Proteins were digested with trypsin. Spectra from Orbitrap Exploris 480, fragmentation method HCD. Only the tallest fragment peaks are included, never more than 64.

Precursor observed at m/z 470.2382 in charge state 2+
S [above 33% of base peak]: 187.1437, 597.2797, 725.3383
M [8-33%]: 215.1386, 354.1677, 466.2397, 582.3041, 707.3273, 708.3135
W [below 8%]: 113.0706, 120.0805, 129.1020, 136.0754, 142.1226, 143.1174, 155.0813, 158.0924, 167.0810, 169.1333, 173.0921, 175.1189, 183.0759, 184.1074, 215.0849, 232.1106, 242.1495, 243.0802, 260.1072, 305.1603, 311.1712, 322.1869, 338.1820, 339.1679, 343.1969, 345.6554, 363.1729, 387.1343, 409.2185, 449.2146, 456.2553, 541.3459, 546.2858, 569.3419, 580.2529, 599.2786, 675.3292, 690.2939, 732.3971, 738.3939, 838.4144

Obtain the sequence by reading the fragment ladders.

Precursor m/z 470.2382, charge 2+, neutral mass 938.462 Da.

y fragments, read from the C-terminus, starting with one water and one proton (19.018):
y1 175.1189: +156.1011 = R
y2 322.1869: +147.0680 = F
y3 409.2185: +87.0316 = S
y4 466.2397: +57.0212 = G
y5 597.2797: +131.0400 = M
y6 725.3383: +128.0586 = Q
y7 838.4144: +113.0761 = L/I
Subtracting the last y ion from MH+: 101.05 = T

The b ladder begins at 1.007 (a proton) and is read from the N-terminus:
b2 215.1386: +214.1313 = perhaps L/I + T (order unknown)
b3 343.1969: +128.0583 = Q

Record: peptide TIQMGSFR, matched; mass 938.464 Da, calculated. Telling L from I takes more than these masses.

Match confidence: 99%
Explained peaks: 175.1189 -> y(1); 322.1869 -> y(2); 409.2185 -> y(3); 466.2397 -> y(4); 597.2797 -> y(5); 725.3383 -> y(6); 363.1729 -> y(6)²⁺; 838.4144 -> y(7); 215.1386 -> b(2); 343.1969 -> b(3); 158.0924 -> y(1)-NH3; 305.1603 -> y(2)-NH3; 449.2146 -> y(4)-NH3; 580.2529 -> y(5)-NH3; 707.3273 -> y(6)-H2O; 708.3135 -> y(6)-NH3; 354.1677 -> y(6)-H2O²⁺; 187.1437 -> a(2); 232.1106 -> internal QM-CO; 242.1495 -> internal IQ; 260.1072 -> internal QM; 120.0805 -> immonium F